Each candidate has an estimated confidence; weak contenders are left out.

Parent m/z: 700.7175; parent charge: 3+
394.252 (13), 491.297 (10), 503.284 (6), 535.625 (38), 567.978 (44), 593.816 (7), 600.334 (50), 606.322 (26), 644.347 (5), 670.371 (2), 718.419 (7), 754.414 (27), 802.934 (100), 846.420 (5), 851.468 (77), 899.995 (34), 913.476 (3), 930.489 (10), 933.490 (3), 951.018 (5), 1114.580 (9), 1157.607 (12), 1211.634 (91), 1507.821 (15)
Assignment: TVTPPPPAKPPSPDITITDR, probability 90%
Mods: none
Chemical formula: C94H154N24O30
Share of listed intensity explained: 77%
Cleavages seen: 9 of 19
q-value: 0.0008
Termini: one end was not made by the enzyme
Residues the ladder does not order: T1-T3, P7-A8, P11-S12, P13-D14, I15-R20
Peaks accounted for:
ion	m/z
int PPPAK	491.297
y17 3+	600.334
y11 2+	606.322
y12 2+	670.371
y6	718.419
y14 2+	754.414
y15 2+	802.934
y16 2+	851.468
y17 2+	899.995
y8-NH3	913.476
y8	930.489
y10	1114.580
y11	1211.634
y14	1507.821

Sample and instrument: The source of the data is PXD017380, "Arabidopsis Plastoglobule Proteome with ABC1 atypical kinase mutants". Species sampled: Arabidopsis thaliana. The sample: strain: Col-0; time: 2.5 weeks growth; medium: soil, 16 hour photoperiod. Proteins were digested with trypsin. The mass spectrometer used for acquisition was Q Exactive.